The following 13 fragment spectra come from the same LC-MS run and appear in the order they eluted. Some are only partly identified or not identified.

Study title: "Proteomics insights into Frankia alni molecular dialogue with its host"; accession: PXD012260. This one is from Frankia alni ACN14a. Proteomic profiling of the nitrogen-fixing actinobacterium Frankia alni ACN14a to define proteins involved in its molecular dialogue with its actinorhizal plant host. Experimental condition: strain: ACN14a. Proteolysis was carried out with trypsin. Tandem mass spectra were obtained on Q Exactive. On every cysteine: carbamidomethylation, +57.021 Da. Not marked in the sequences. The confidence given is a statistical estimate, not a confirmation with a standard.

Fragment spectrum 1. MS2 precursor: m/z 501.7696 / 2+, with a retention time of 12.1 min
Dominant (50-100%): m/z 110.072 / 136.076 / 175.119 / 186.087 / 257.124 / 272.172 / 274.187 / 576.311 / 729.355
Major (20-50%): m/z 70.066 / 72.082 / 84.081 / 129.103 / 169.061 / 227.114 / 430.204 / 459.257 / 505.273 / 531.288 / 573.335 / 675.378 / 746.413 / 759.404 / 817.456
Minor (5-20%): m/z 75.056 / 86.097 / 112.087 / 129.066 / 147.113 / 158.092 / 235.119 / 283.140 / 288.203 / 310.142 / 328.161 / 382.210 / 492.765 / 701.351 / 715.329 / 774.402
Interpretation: GQAAVATTAGR
Estimated confidence: confident
Chemical formula: C40H71N15O15
Bond coverage: 6 of 10
Labelled peaks: 186.09: b2 | 576.31: y6 | 175.12: y1 | 257.12: b3 | 675.38: y7 | 817.46: y9 | 169.06: b2-17 | 746.41: y8 | 505.27: y5 | 72.08: immonium V | 158.09: a2 | 328.16: b4 | 129.07: AG internal | 112.09: immonium R-17 | 492.77: precursor-18^2

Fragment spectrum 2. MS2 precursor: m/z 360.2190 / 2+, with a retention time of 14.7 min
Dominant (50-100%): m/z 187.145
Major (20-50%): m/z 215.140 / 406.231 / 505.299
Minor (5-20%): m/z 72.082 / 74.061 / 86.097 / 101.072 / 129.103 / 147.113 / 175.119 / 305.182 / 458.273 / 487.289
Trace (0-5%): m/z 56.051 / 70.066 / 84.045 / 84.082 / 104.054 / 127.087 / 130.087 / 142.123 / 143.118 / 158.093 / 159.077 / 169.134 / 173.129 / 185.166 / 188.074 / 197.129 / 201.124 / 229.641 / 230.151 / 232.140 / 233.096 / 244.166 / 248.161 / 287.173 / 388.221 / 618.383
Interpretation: TLVTGTK
Estimated confidence: confident
Chemical formula: C31H58N8O11
Bond coverage: 6 of 6
Labelled peaks: 187.15: a2 | 505.30: y5 | 215.14: b2 | 406.23: y4 | 305.18: y3 | 72.08: immonium V | 74.06: a1 | 86.10: immonium L/I | 147.11: y1 | 129.10: y1-18 | 487.29: y5-18 | 248.16: y2 | 201.12: VT internal | 618.38: y6 | 173.13: VT-28 internal | 130.09: y1-17 | 388.22: y4-18 | 230.15: y2-18 | 84.08: immonium K-17 | 159.08: TG internal | 197.13: b2-18 | 287.17: y3-18

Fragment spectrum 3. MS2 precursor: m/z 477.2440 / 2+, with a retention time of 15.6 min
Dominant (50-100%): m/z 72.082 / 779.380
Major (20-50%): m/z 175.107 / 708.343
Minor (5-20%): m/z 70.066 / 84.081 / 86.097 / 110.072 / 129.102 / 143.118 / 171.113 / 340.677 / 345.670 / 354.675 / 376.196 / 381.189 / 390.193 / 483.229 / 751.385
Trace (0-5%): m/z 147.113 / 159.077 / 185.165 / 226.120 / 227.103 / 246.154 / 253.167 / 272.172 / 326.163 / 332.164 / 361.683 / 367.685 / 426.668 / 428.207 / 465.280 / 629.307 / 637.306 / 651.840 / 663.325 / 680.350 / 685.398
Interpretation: GGPRDPGAAVG
Estimated confidence: probable
Chemical formula: C39H64N14O14
Bond coverage: 4 of 10
Labelled peaks: 72.08: immonium V | 779.38: b9 | 175.11: y2 | 708.34: b8 | 390.19: b9^2 | 354.68: b8^2 | 751.39: a9 | 345.67: b8-18^2 | 70.07: immonium P | 171.11: AV internal | 143.12: AV-28 internal | 381.19: b9-18^2 | 483.23: b5 | 680.35: a8 | 637.31: b7 | 226.12: PGA internal

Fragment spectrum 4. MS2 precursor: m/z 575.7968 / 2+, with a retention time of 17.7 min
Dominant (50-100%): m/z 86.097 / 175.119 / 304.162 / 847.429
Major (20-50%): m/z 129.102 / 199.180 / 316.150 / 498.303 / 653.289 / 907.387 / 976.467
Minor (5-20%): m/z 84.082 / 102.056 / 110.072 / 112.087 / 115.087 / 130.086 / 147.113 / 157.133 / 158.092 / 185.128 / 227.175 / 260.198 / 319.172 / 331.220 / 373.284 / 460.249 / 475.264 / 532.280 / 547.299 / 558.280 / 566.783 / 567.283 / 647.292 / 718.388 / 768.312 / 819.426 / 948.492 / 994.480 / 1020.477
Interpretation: ILRDYGEER
Estimated confidence: confident
Chemical formula: C49H79N15O17
Bond coverage: 6 of 8
Labelled peaks: 175.12: y1 | 304.16: y2 | 86.10: immonium L/I | 847.43: b7 | 653.29: y5 | 199.18: a2 | 498.30: b4 | 976.47: b8 | 907.39: y7-17 | 768.31: y6 | 158.09: y1-17 | 112.09: immonium R-17 | 567.28: precursor-17^2 | 1020.48: y8-17 | 102.06: immonium E | 227.18: b2 | 718.39: b6

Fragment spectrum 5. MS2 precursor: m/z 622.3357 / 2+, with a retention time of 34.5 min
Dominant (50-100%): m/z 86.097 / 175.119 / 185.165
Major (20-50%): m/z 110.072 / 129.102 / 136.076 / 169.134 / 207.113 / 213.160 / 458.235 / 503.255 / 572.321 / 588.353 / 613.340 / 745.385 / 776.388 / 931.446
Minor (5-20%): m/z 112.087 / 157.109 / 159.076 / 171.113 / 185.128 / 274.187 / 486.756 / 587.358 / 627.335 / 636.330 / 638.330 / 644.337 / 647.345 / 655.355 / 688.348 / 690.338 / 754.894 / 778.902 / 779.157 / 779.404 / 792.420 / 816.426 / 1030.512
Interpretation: IASPVEGLSQSR
Estimated confidence: probable
Chemical formula: C52H90N16O19
Bond coverage: 5 of 11
Labelled peaks: 86.10: immonium L/I | 175.12: y1 | 776.39: y7 | 112.09: immonium R-17 | 636.33: b7-18 | 647.35: y6 | 185.13: b2 | 486.76: y9^2 | 157.11: y1-18

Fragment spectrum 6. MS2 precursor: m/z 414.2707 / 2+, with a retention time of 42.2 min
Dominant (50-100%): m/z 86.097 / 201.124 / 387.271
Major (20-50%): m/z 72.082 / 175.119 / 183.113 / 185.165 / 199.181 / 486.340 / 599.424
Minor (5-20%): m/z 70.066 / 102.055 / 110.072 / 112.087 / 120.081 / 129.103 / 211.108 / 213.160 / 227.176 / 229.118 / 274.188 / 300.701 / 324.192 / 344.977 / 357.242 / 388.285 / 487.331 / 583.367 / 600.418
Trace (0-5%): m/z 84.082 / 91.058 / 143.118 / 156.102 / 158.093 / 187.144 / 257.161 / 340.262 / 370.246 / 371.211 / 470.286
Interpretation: EVLVLVR
Estimated confidence: confident
Chemical formula: C38H70N10O10
Bond coverage: 5 of 6
Labelled peaks: 86.10: immonium L/I | 387.27: y3 | 201.12: a2 | 175.12: y1 | 72.08: immonium V | 486.34: y4 | 599.42: y5 | 185.17: VL-28 internal | 274.19: y2 | 213.16: VL internal | 229.12: b2 | 324.19: b3-18 | 211.11: b2-18 | 112.09: immonium R-17 | 102.06: a1 | 257.16: y2-17 | 370.25: y3-17 | 158.09: y1-17

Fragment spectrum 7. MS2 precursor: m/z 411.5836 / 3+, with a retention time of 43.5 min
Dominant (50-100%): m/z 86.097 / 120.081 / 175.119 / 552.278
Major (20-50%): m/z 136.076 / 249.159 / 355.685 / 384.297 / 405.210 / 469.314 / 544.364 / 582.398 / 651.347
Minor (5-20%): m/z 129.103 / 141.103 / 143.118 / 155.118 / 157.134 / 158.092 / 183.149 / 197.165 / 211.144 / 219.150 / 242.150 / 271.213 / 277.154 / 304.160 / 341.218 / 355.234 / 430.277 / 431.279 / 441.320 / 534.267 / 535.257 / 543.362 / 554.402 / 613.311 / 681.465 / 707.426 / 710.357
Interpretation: KVGLAIVFTER
Estimated confidence: confident
Chemical formula: C57H97N15O15
Bond coverage: 6 of 10
Labelled peaks: 552.28: y4 | 86.10: immonium L/I | 120.08: immonium F | 175.12: y1 | 405.21: y3 | 582.40: b6 | 469.31: b5 | 651.35: y5 | 554.40: a6 | 441.32: a5 | 242.15: GLA internal | 534.27: y4-18 | 355.23: GLAI internal | 304.16: y2 | 341.22: VGLA internal | 681.47: b7 | 158.09: y1-17 | 535.26: y4-17 | 211.14: b2-17

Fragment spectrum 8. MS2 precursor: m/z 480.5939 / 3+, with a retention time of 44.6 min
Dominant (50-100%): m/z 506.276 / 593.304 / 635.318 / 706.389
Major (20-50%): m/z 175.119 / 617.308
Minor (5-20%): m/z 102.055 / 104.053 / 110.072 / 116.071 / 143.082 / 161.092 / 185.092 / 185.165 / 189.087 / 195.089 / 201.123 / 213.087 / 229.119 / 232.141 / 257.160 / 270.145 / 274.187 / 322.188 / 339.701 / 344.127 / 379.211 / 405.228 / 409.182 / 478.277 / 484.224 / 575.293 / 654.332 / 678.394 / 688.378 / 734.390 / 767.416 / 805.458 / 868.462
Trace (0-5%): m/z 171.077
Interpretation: LAHGVDLVETMVR
Estimated confidence: confident
Chemical formula: C62H106N18O19S
Bond coverage: 10 of 12
Labelled peaks: 635.32: y5 | 706.39: b7 | 506.28: y4 | 593.30: b6 | 175.12: y1 | 617.31: y5-18 | 110.07: immonium H | 405.23: y3 | 678.39: a7 | 274.19: y2 | 409.18: HGVD internal | 102.06: immonium E | 322.19: b3 | 257.16: y2-17 | 734.39: y6 | 201.12: DL-28 internal | 478.28: b5 | 805.46: b8 | 104.05: immonium M | 688.38: b7-18 | 195.09: HG internal | 575.29: b6-18 | 229.12: DL internal | 379.21: b4

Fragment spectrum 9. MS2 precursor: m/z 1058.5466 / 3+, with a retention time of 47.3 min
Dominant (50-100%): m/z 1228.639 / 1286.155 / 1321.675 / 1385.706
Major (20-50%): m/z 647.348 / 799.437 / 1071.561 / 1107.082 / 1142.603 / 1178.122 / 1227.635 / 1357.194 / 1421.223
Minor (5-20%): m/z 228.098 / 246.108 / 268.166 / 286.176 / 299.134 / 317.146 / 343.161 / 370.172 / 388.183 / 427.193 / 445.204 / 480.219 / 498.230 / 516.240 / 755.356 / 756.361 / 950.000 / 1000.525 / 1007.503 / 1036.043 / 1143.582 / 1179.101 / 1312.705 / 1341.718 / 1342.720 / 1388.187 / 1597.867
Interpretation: LATLPDTTTVFPGHQYSPQSSEDLSVVKR
Estimated confidence: possible
Labelled peaks: 1142.60: b11-18 | 1388.19: y25^2 | 286.18: b3 | 268.17: b3-18 | 1007.50: y18^2

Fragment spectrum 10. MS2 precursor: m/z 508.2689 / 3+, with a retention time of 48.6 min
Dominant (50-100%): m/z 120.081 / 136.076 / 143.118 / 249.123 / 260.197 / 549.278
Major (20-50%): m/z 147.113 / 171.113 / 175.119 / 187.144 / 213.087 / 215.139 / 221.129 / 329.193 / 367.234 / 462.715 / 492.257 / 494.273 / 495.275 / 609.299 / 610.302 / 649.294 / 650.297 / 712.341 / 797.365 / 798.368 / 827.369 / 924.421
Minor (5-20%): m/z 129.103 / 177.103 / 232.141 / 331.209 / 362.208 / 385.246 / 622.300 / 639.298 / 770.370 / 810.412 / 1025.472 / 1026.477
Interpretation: AVLTITPDYGYGPR
Estimated confidence: confident
Chemical formula: C70H107N17O21
Bond coverage: 10 of 13
Labelled peaks: 136.08: immonium Y | 143.12: a2 | 549.28: y5 | 924.42: y8 | 712.34: y6 | 171.11: b2 | 329.19: y3 | 215.14: LT internal | 175.12: y1 | 492.26: y4 | 213.09: PD internal | 827.37: y7 | 187.14: LT-28 internal | 462.72: y8^2 | 367.23: b4-18 | 1026.48: y9+i | 1025.47: y9 | 385.25: b4

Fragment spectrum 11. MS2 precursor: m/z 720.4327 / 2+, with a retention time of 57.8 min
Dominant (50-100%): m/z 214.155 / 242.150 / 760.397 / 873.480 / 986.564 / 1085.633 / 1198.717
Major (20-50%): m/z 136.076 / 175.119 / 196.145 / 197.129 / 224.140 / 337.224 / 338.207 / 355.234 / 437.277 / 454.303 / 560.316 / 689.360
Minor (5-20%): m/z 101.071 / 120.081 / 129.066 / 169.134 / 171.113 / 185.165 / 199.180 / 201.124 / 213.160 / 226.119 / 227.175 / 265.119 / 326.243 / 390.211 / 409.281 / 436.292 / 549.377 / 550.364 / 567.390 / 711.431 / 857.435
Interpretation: QILVLIAEGLTNR
Estimated confidence: confident
Chemical formula: C64H114N18O19
Bond coverage: 9 of 12
Labelled peaks: 986.56: y9 | 760.40: y7 | 873.48: y8 | 214.16: a2 | 1198.72: y11 | 242.15: b2 | 1085.63: y10 | 560.32: y5 | 355.23: b3 | 338.21: b3-17 | 437.28: b4-17 | 689.36: y6 | 337.22: b3-18 | 175.12: y1 | 224.14: b2-18 | 454.30: b4 | 436.29: b4-18 | 213.16: LV internal | 185.17: LV-28 internal | 711.43: precursor-18^2 | 550.36: b5-17 | 326.24: ILV internal | 549.38: b5-18 | 171.11: GL internal | 567.39: b5 | 227.18: IL internal | 199.18: IL-28 internal | 390.21: y3 | 101.07: a1

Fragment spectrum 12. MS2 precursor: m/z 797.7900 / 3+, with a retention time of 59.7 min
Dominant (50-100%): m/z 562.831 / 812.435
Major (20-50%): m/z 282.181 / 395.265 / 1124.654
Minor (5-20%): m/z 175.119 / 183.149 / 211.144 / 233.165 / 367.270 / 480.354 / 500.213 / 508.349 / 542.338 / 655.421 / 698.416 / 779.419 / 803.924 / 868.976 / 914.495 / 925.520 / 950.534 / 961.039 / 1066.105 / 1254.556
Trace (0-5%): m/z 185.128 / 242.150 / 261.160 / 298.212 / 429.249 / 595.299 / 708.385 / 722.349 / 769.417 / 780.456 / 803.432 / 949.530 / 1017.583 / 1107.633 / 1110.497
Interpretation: FIPLALIPTWDPQLAAAEIRR
Estimated confidence: probable
Chemical formula: C113H179N29O28
Bond coverage: 8 of 20
Labelled peaks: 562.83: y10^2 | 812.44: y14^2 | 282.18: PLA internal | 395.27: IPLA internal | 1124.65: y10 | 868.98: y15^2 | 211.14: IP internal | 183.15: IP-28 internal | 961.04: y17^2 | 233.17: a2 | 500.21: PTWD internal | 925.52: y16^2 | 1066.11: y19^2 | 175.12: y1 | 508.35: PLALI internal | 803.92: y14-17^2 | 655.42: b6 | 542.34: b5 | 298.21: LAL internal | 1107.63: y10-17 | 261.16: b2 | 185.13: LA internal | 803.43: y14-18^2 | 1017.58: y18^2
Likely co-fragmented peptide: AGLAPLKDFPAFDTGLALYWAR/3 at m/z 798.43, with 242.15: b3 | 595.30: y4 | 708.39: y5 | 779.42: y6 | 949.53: y8

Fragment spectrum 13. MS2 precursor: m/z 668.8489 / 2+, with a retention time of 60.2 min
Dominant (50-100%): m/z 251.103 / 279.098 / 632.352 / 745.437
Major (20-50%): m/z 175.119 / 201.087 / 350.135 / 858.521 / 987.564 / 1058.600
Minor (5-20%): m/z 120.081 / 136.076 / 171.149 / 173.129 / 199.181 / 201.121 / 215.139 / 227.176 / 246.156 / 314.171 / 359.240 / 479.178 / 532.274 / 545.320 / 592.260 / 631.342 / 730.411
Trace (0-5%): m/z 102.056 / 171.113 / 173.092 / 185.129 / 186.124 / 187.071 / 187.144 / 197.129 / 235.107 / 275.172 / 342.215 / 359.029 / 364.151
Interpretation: DYAELLSWLAR
Estimated confidence: confident
Chemical formula: C62H93N15O18
Bond coverage: 9 of 10
Labelled peaks: 251.10: a2 | 279.10: b2 | 632.35: y5 | 745.44: y6 | 858.52: y7 | 1058.60: y9 | 987.56: y8 | 175.12: y1 | 201.09: AE internal | 350.14: b3 | 545.32: y4 | 136.08: immonium Y | 479.18: b4 | 246.16: y2 | 314.17: AEL internal | 199.18: LL-28 internal | 359.24: y3 | 227.18: LL internal | 592.26: b5 | 235.11: YA internal | 102.06: immonium E | 173.09: AE-28 internal | 185.13: LA internal | 364.15: YAE internal | 342.22: y3-17